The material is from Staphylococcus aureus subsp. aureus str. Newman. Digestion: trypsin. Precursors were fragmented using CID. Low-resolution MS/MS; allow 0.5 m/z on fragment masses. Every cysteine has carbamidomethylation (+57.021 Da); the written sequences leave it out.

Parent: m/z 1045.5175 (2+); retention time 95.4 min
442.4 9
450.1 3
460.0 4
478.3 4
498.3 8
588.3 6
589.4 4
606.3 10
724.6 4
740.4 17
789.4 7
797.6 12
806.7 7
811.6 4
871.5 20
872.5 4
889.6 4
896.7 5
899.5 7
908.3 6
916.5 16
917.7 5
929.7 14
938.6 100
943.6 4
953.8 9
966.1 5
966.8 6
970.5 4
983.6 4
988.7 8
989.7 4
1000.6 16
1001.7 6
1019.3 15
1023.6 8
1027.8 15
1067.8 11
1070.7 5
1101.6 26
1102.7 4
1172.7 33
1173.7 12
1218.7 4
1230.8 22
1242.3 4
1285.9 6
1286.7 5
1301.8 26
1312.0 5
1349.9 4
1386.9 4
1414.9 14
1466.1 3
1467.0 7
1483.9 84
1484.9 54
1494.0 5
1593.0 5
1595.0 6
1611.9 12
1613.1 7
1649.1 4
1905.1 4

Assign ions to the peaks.
938.6 y17 2+
1301.8 y12
1230.8 y11
929.7 y17-H2O 2+
1414.9 y13
1067.8 y10
953.8 y9
498.3 y5
1023.6 b9
789.4 b7
1494.0 b13
1593.0 b14

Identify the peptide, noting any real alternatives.
DVPNSYIAYNDQIVAANSK[Label:13C(6)15N(2)] [0.99]

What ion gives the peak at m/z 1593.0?
The ion observed at m/z 1593.0 is b14. It represents the first 14 residues (DVPNSYIAYNDQIV), charge 1+.

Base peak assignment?
It is y17 2+ at m/z 938.6: the last 17 residues (PNSYIAYNDQIVAANSK), charge 2+.

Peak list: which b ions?
b7, b9, b13 and b14.